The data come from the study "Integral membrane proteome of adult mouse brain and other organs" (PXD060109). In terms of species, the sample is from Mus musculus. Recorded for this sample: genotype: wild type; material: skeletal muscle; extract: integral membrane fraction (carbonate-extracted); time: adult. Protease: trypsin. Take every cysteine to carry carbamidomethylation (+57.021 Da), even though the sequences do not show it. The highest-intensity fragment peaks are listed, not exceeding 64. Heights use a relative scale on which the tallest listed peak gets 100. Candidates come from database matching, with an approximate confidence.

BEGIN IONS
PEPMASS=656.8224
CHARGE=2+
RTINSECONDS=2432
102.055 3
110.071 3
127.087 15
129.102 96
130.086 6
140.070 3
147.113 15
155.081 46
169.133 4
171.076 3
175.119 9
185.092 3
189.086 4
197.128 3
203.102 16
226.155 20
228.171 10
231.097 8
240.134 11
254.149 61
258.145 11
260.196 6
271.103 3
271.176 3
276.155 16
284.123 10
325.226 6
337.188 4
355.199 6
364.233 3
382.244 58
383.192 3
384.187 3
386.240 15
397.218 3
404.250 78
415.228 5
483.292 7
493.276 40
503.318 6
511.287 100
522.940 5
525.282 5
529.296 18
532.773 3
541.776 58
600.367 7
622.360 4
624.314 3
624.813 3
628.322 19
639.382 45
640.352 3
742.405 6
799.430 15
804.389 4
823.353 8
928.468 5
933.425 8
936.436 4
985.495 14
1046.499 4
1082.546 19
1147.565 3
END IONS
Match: TEPGEGPQQEIK
ID confidence: 99%
Elemental formula: C55H89N15O22; Precursor mass error: -0.3 ppm; Matched intensity: 27%; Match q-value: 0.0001; Protein: Striated muscle-specific serine/threonine-protein kinase (Speg, Q62407); Observed mass: 1311.630 Da
Matched peaks: 102.055 = imm(E); 129.102 = y1-H2O+; 130.086 = y1-NH3+; 147.113 = y1+; 203.102 = a2+; 231.097 = b2+; 260.196 = y2+; 532.773 = y10-H2O++; 541.776 = y10++; 742.405 = y6+; 799.430 = y7+; 928.468 = y8+; 985.495 = y9+; 1082.546 = y10+